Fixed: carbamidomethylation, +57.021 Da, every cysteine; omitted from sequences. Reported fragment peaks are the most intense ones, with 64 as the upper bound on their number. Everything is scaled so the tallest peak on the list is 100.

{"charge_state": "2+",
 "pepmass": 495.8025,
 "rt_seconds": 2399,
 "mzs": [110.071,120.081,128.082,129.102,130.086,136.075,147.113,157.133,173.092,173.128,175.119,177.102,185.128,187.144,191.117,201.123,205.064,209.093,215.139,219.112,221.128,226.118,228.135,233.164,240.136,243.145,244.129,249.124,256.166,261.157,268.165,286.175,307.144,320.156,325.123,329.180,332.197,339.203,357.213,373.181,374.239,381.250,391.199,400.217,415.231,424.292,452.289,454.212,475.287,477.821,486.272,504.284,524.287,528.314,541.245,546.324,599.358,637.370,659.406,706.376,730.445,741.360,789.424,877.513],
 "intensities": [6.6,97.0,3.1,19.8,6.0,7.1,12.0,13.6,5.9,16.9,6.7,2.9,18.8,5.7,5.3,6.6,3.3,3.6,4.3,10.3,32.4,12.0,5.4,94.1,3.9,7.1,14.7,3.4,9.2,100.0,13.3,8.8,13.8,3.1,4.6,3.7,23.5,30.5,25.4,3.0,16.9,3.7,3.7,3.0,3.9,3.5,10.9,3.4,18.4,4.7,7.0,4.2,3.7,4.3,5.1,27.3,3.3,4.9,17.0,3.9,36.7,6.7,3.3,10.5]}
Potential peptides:
1) IFAIATINK, probability 0.99
Mods: none
Theoretical neutral mass: 989.5910 Da
Mass error: -0.5 ppm
Share of listed intensity explained: 73%
Cleavages seen: 8 of 8
Observed mass: 989.590 Da
Fragment annotation: 261.157 -> b2 | 120.081 -> immonium F | 233.164 -> a2 | 730.445 -> b7 | 546.324 -> y5 | 357.213 -> y3-NH3 | 332.197 -> b3 | 129.102 -> y1-H2O | 185.128 -> internal-AI | 475.287 -> y4 | 659.406 -> y6 | 374.239 -> y3 | 244.129 -> y2-NH3 | 157.133 -> internal-AI-CO | 268.165 -> internal-IAT-H2O | 147.113 -> y1 | 877.513 -> y8 | 219.112 -> internal-FA | 256.166 -> internal-AIA | 286.175 -> internal-IAT | 243.145 -> y2-H2O | 130.086 -> y1-NH3 | 173.092 -> internal-AT | 187.144 -> internal-TI-CO | 228.135 -> internal-IN | 191.117 -> internal-FA-CO | 528.314 -> y5-H2O | 215.139 -> internal-TI | 329.180 -> internal-TIN | 599.358 -> b6-H2O | 400.217 -> internal-ATIN

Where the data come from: MS/MS fragmentation: HCD. Origin: chemical peptide synthesis.